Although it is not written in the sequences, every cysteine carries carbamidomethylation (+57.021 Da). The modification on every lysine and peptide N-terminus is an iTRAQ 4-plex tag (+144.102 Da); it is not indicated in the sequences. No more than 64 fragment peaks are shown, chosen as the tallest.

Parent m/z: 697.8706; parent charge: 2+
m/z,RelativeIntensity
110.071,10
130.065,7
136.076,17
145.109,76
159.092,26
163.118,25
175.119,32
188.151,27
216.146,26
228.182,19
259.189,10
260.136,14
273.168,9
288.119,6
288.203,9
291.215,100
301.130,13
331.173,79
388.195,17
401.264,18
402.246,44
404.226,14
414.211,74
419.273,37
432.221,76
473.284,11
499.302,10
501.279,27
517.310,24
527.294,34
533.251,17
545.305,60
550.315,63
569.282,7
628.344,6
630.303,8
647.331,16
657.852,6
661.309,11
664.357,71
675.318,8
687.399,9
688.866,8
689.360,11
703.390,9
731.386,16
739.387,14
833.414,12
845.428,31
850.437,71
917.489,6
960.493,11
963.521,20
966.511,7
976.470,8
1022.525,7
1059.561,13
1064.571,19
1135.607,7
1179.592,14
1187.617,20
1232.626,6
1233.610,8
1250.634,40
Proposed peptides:
1. ADTLWNMQK 0.99
Precursor mass error: -0.1 ppm
Intensity explained: 72%
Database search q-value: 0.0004
Neutral mass: 1393.727 Da
Specificity: one end was not made by the enzyme
Peak identities: 145.11: intact tag | 159.09: W immonium | 188.15: a1 | 216.15: b1 | 291.22: y1 | 301.13: int(WN) | 331.17: b2 | 401.26: y2-H2O | 402.25: y2-NH3 | 404.23: a3 | 414.21: b3-H2O | 419.27: y2 | 432.22: b3 | 517.31: a4 | 527.29: b4-H2O | 545.31: b4 | 550.32: y3 | 647.33: y4-NH3 | 664.36: y4 | 688.87: precursor-H2O++ | 689.36: precursor-NH3++ | 703.39: a5 | 731.39: b5 | 833.41: y5-NH3 | 845.43: b6 | 850.44: y5 | 963.52: y6 | 976.47: b7 | 1064.57: y7 | 1179.59: y8

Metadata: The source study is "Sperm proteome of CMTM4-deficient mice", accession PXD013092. The sample is from Mus musculus. Pooled sperm proteins reduced with DTT, alkylated with iodoacetamide, trypsin digested overnight, iTRAQ labelled; analysed on a Q Exactive. Recorded for this sample: material: sperm; itraq mix: Cmtm4 knockout and wild type. Peptides were generated by digestion with trypsin. These spectra were measured on Q Exactive.